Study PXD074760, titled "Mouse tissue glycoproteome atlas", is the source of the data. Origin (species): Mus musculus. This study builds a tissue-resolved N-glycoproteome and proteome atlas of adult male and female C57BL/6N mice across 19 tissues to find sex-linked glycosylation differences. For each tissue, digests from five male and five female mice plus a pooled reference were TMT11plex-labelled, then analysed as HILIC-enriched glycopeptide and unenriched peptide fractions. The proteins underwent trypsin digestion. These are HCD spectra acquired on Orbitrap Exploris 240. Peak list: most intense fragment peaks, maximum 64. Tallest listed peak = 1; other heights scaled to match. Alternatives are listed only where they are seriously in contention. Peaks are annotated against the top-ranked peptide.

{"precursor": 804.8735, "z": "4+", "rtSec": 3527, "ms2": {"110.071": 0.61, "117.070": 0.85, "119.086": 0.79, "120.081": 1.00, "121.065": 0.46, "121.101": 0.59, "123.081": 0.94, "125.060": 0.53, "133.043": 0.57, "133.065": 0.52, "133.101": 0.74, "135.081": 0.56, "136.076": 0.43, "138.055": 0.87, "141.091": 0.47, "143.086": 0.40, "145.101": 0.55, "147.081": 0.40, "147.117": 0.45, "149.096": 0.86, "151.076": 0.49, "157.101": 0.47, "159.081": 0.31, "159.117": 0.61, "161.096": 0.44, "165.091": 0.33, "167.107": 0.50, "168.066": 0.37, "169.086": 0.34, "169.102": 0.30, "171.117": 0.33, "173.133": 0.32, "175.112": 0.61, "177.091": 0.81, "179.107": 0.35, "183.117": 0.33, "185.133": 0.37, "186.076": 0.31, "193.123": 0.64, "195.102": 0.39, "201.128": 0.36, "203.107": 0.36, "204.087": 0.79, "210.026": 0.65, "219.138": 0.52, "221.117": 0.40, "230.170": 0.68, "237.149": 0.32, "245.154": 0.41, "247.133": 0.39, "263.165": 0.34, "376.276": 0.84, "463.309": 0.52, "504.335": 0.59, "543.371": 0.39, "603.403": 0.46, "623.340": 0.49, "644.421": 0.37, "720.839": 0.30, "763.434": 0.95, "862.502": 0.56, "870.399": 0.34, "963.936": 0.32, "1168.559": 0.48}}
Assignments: y1 +K[TMT6plex] = 376.276, y2 +S = 463.309, y3 +C[Carbamidomethyl] = 623.340, y5 +SC[Carbamidomethyl] = 870.399, b14 2+ = 963.936, Imm-H = 110.071, Imm-F = 120.081, Imm-C(cam) = 133.043, Imm-Y = 136.076, cleaved tag = 230.170
Possible identities:
  [TMT6plex]-VTYNNFSWHASTEC[Carbamidomethyl]FLC[Carbamidomethyl]SC[Carbamidomethyl]C[Carbamidomethyl]SK[TMT6plex], 60%